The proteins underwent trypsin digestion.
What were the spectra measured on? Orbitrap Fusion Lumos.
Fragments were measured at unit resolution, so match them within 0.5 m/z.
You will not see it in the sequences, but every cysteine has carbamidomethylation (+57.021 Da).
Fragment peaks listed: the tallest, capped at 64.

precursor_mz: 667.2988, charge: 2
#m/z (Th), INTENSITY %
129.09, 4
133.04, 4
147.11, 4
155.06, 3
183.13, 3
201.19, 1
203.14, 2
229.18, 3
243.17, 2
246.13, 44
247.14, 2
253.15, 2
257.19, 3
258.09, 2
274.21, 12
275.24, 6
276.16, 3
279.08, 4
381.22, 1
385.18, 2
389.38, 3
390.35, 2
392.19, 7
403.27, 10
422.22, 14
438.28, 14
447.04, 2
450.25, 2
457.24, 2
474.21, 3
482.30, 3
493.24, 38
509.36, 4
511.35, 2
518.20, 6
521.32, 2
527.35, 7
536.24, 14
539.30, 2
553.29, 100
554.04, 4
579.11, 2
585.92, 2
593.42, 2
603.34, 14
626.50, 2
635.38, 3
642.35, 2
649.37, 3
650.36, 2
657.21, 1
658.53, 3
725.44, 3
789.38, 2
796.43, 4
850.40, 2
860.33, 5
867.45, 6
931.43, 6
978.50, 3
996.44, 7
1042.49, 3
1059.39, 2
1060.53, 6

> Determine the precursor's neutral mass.
From (m/z − 1.00728) × 2 we get 1332.583 Da.

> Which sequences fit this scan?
{"CLEAAM(ox)DHDKK": 0.99}

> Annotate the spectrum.
y_1-H2O: 129.09
a_1: 133.04
y_1: 147.11
a_2: 246.13
y_2-H2O: 257.19
b_2: 274.21
y_2: 275.24
b_3-H2O: 385.18
b_3: 403.27
b_4: 474.21
y_4-H2O: 509.36
parent-H2O²⁺: 658.53
y_8: 931.43
y_9-H2O: 1042.49
b_9: 1059.39
y_9: 1060.53

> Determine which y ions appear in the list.
y1, y2, y8 and y9.

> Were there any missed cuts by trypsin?
No cut occurred after K10, so the count is 1.

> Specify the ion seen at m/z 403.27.
Peak at m/z 403.27, assigned b_3: the first 3 residues (CLE), charge 1+.